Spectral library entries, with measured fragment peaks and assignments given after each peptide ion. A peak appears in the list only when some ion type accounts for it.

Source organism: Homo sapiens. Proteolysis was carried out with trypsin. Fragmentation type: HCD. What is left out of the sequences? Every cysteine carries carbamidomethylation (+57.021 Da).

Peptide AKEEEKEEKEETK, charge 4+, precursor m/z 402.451
129.102 100 y1-H2O
130.086 13 y1-NH3
147.112 16 y1
183.112 3 b2-NH3
200.139 6 b2
230.150 5 y2-H2O
248.159 21 y2
309.159 2 y5-NH3^2+
311.170 2 b3-H2O
329.180 3 b3
359.191 10 y3-H2O
369.175 7 int KEE-H2O
373.188 6 y6-H2O^2+
377.202 4 y3
382.195 2 y6^2+
384.690 2 y12^4+
387.186 7 int KEE
388.133 2 int EEE
397.948 2 prec-H2O^4+
398.194 3 prec-NH3^4+
437.709 9 y7-H2O^2+
446.715 2 y7^2+
458.219 5 b4
469.885 2 y11^3+
487.225 2 b8^2+
488.233 9 y4-H2O
506.243 12 y4
510.762 4 y8^2+
512.584 5 y12^3+
516.227 6 int KEEE
566.277 4 y9-H2O^2+
575.283 3 y9^2+
587.266 2 b5
630.801 4 y10-H2O^2+
634.337 4 y5
639.805 3 y10^2+
695.320 5 y11-H2O^2+
704.326 4 y11^2+
745.368 2 y6-H2O
763.381 4 y6
874.414 2 y7-H2O
892.422 4 y7
Certainty: 0.99

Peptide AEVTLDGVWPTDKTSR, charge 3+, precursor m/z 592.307
102.055 22 immonium E
129.102 11 int GV-CO
157.097 5 int GV
159.092 28 immonium W
173.092 62 a2
173.128 10 int VT-CO
175.119 4 y1
183.113 8 int VT-H2O
187.144 16 int TL-CO
197.129 4 int TL-H2O
201.087 86 b2
201.123 21 int VT
215.139 15 int TL
229.118 5 int EV
272.124 11 int DGV
286.139 6 int LDG
300.153 9 b3
330.167 7 int EVT
383.194 5 b4-H2O
387.187 6 int TLDG
401.203 7 b4
402.714 16 y7^2+
458.200 4 int DGVW
487.242 9 y8-NH3^2+
491.293 13 y4
495.754 22 y8^2+
573.799 19 y10^2+
606.316 4 y5
631.311 26 y11^2+
687.856 17 y12^2+
738.377 33 y13^2+
787.914 15 y14^2+
788.414 17 y14^2+ iso1
804.421 100 y7
973.474 5 y8-NH3
990.500 50 y8
1089.558 4 y9
1146.590 10 y10
1261.625 10 y11
Certainty: 0.99

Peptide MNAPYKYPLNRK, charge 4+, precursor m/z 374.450
129.103 23 y1-H2O
136.076 19 immonium Y
246.093 4 b2
314.201 19 y5^2+
370.195 5 prec-NH3^4+
370.445 6 prec-NH3^4+ iso1
389.220 12 int PYK
393.561 44 y9^3+
395.732 19 y6^2+
417.252 28 y3
434.703 4 b7^2+
455.257 7 y11^3+
459.781 16 y7^2+
530.341 6 y4
541.310 6 y8^2+
589.839 100 y9^2+
625.359 13 y10^2+
627.397 44 y5
790.461 16 y6
918.563 11 y7
Certainty: 0.90

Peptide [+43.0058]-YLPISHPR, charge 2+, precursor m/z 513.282
110.072 9 immonium H
112.088 1 immonium R-NH3
136.076 19 immonium Y
158.093 1 y1-NH3
175.119 11 y1
179.082 44 a1
183.149 19 int LP-CO
207.077 60 b1
211.144 7 int LP
225.100 2 int SH
255.146 6 y2-NH3
272.172 31 y2
298.176 3 int PIS
320.161 6 b2
409.232 5 y3
435.233 3 int PISH
496.263 33 y4
609.347 15 y5
689.375 5 y6-NH3
706.400 100 y6
819.482 5 y7
Certainty: 0.99